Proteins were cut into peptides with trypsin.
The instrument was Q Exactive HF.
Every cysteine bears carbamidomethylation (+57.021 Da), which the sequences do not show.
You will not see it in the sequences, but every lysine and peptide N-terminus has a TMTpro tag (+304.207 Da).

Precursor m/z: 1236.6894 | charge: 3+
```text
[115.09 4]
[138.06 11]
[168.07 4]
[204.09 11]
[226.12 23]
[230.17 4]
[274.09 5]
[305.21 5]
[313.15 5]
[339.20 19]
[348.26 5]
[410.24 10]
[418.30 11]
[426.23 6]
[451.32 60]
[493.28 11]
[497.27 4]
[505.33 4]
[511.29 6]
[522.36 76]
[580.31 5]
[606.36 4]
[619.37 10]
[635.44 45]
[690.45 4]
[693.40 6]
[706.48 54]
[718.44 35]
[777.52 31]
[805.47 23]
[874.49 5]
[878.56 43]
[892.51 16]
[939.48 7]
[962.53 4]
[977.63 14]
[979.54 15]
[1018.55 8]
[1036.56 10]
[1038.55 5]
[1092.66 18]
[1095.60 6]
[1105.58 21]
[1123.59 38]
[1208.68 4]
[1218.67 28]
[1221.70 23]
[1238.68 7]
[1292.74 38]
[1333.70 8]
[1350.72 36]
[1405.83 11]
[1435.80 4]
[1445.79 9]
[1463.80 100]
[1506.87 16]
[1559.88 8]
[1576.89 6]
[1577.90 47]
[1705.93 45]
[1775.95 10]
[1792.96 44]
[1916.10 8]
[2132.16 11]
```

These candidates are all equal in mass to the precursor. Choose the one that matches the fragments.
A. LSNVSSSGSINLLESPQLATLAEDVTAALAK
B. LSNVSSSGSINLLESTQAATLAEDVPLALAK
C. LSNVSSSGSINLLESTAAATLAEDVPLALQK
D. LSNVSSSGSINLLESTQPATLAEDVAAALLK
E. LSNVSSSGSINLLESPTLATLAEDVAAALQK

A, LSNVSSSGSINLLESPQLATLAEDVTAALAK. The b and y ions that match come to 29 for A, 20 for B, 17 for C, 17 for D and 17 for E.

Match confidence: 99%
Fragment matches: 226.12 int. PQ; 305.21 whole tag; 313.15 int. SPQ; 339.20 int. PQL; 410.24 int. PQLA; 418.30 b1; 426.23 int. SPQL; 451.32 y1; 505.33 b2; 511.29 int. PQLAT; 522.36 y2; 619.37 b3; 635.44 y3; 690.45 a4; 706.48 y4; 718.44 b4; 777.52 y5; 805.47 b5; 874.49 b6-H2O; 878.56 y6; 892.51 b6; 977.63 y7; 979.54 b7; 1018.55 b8-H2O; 1036.56 b8; 1092.66 y8; 1095.60 a9; 1105.58 b9-H2O; 1123.59 b9; 1218.67 b10-H2O; 1221.70 y9; 1292.74 y10; 1333.70 b11-NH3; 1350.72 b11; 1405.83 y11; 1435.80 a12; 1445.79 b12-H2O; 1463.80 b12; 1506.87 y12; 1576.89 b13; 1577.90 y13; 1705.93 b14; 1775.95 b15-NH3; 1792.96 b15; 1916.10 y16; 2132.16 y18